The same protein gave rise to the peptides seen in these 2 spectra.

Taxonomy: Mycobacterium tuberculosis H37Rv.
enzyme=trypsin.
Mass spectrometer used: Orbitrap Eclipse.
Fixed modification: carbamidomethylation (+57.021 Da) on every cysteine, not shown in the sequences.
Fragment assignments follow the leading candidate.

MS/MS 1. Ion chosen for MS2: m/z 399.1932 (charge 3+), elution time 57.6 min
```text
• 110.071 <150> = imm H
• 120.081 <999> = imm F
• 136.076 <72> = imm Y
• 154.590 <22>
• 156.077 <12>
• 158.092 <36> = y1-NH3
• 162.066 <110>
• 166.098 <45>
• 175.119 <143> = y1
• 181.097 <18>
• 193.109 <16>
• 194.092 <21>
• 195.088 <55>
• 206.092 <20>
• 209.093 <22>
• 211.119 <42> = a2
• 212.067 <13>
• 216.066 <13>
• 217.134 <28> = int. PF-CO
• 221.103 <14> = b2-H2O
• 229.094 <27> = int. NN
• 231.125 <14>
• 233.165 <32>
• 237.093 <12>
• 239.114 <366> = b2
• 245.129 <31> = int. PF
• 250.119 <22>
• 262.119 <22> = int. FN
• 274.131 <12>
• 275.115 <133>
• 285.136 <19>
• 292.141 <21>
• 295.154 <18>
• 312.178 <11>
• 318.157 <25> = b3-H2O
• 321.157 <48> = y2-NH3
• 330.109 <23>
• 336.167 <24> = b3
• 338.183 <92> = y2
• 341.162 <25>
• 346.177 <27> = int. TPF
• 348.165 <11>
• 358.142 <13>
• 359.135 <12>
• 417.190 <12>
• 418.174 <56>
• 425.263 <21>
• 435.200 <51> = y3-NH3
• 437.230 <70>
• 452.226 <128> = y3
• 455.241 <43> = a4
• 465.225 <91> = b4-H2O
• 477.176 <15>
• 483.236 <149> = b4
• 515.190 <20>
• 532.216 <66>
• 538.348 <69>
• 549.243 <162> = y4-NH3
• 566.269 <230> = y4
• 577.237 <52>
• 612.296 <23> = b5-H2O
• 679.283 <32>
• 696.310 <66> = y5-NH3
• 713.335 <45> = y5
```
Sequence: HTPFFNNYR (99%)

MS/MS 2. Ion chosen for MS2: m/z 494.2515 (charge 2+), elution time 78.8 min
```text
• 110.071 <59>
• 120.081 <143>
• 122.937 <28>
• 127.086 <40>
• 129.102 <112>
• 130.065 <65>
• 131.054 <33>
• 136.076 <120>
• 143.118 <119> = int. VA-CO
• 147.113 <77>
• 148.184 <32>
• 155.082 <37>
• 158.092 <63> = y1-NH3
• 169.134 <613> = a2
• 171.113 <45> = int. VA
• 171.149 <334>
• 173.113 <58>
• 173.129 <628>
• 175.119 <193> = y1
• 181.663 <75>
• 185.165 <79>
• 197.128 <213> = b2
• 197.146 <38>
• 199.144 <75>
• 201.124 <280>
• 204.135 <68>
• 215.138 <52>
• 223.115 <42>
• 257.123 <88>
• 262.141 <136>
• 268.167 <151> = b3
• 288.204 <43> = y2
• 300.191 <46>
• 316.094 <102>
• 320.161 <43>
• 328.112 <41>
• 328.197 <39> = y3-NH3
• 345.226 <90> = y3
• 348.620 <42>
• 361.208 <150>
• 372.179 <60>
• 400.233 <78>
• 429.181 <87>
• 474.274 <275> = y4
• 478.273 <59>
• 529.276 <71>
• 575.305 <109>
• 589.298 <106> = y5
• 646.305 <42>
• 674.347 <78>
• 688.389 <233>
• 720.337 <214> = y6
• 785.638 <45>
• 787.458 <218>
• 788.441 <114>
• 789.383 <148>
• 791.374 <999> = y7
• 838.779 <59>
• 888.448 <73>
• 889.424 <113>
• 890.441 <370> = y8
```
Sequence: PVAMDEGLR (99%)

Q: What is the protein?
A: Elongation factor Tu (tuf, P9WNN1).

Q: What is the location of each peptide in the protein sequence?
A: HTPFFNNYR (322-330), PVAMDEGLR (368-376).

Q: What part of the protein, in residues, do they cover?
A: 18 of 396 residues, which is 5%.